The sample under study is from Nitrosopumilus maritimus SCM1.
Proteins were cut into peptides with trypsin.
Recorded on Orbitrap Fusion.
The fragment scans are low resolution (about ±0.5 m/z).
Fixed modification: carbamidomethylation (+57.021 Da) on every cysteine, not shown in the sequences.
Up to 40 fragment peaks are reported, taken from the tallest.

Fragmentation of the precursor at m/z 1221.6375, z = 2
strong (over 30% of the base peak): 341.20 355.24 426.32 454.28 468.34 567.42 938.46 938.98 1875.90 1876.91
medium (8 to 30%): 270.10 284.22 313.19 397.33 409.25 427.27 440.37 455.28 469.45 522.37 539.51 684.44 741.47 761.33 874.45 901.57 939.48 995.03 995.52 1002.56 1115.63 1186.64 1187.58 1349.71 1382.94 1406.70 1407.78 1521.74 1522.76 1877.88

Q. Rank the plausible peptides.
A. LAVGIIPQEDGYALTCGPPETIK
How sure: 0.99

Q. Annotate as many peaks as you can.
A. 1875.90 y17, 454.28 b5, 1876.91 y17+i, 341.20 b4, 426.32 a5, 938.46 y17²⁺, 567.42 b6, 1002.56 y9, 901.57 y8, 1115.63 y10, 455.28 b5+i, 1186.64 y11, 539.51 a6, 1406.70 y13, 1521.74 y14, 284.22 b3, 684.44 y6, 1522.76 y14+i, 313.19 a4, 1187.58 y11+i, 761.33 y14²⁺, 741.47 y7, 995.03 y18²⁺, 1349.71 y12

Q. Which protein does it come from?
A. NFACT RNA-binding domain-containing protein (Nmar_0055, A9A546), residues 556 to 578.

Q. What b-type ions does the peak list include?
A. b3, b4, b5 and b6.